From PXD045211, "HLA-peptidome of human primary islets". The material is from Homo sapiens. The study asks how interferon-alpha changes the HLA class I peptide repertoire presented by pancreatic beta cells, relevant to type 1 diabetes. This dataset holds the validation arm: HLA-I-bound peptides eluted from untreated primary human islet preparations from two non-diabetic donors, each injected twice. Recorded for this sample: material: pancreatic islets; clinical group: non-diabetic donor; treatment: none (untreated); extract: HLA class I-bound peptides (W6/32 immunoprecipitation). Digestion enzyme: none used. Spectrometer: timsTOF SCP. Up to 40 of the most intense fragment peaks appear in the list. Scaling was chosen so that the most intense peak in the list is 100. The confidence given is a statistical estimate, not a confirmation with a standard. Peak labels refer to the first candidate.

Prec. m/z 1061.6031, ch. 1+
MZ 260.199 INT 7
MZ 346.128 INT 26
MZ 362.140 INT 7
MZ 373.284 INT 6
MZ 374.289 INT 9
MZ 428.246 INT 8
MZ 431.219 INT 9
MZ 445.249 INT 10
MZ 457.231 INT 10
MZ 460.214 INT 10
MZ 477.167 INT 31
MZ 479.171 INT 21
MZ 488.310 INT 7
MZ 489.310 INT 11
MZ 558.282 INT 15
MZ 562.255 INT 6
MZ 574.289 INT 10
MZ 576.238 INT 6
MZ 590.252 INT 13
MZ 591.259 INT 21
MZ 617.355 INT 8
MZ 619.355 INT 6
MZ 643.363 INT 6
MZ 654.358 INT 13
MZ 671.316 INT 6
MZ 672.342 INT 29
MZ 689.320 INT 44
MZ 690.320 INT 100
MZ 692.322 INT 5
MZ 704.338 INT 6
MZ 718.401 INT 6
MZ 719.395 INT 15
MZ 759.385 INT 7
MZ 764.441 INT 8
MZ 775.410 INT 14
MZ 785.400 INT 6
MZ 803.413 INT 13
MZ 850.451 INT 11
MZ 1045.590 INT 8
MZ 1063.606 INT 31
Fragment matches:
- 260.199: y2
- 373.284: y3
- 445.249: b4
- 488.310: y4
- 574.289: b5
- 617.355: y5
- 671.316: b6-H2O
- 689.320: b6
- 718.401: y6
Sequence: VLMTEDIKL (prob. 0.99)
Matched intensity: 18%
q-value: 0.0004
Residues whose order the peaks leave open: V1-M3, K8-L9